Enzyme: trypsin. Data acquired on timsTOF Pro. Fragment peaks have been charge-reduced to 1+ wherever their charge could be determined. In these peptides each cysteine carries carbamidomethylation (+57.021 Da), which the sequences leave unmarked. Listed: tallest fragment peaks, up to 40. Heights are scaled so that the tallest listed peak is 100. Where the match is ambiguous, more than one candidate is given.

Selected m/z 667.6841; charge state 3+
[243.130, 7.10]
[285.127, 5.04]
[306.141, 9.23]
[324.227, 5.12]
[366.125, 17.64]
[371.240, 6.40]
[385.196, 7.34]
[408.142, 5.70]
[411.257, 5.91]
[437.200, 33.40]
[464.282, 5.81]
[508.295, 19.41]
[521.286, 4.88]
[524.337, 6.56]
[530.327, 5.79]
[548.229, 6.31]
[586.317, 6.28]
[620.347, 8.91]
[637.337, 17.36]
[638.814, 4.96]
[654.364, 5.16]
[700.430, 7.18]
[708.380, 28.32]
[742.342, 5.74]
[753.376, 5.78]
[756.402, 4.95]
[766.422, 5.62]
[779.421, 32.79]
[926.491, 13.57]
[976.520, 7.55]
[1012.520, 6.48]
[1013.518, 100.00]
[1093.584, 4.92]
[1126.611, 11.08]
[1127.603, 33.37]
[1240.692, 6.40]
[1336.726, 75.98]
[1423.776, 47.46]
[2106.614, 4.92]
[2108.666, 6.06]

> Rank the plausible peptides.
VSDYISPLLSFAAEHVPR (almost certain, 99%)

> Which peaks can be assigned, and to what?
371.24 y3 | 508.30 y4 | 637.34 y5 | 708.38 y6 | 779.42 y7 | 926.49 y8 | 1013.52 y9 | 1126.61 y10 | 620.35 y11^2+ | 1336.73 y12 | 1423.78 y13 | 324.23 int. PLL